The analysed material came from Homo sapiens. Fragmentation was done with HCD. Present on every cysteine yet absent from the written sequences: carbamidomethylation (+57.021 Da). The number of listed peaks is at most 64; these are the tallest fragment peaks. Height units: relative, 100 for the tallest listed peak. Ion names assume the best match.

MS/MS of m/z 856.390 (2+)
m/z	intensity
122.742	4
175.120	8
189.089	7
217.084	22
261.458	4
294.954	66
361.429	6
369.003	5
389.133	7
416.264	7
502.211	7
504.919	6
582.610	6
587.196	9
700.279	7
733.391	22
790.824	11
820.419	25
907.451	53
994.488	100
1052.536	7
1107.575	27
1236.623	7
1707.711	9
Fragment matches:
175.120: y(1)
189.089: a(2)
217.084: b(2)
389.133: ESGD internal
416.264: y(3)
587.196: b(6)-H2O
700.279: b(7)-H2O
733.391: y(6)
820.419: y(7)
907.451: y(8)
994.488: y(9)
1107.575: y(10)
1236.623: y(11)
Putative peptide: SESGDELSSSSTEQIR
Est. probability: 0.99
Elemental formula: C66H110N20O33
Calculated mass: 1710.7544 Da
Bond coverage: 9 of 15
Species: Homo sapiens
Precursor neutral mass: 1710.765 Da
Residues the ladder does not order: S1-E2, S3-D5, S11-E13, Q14-I15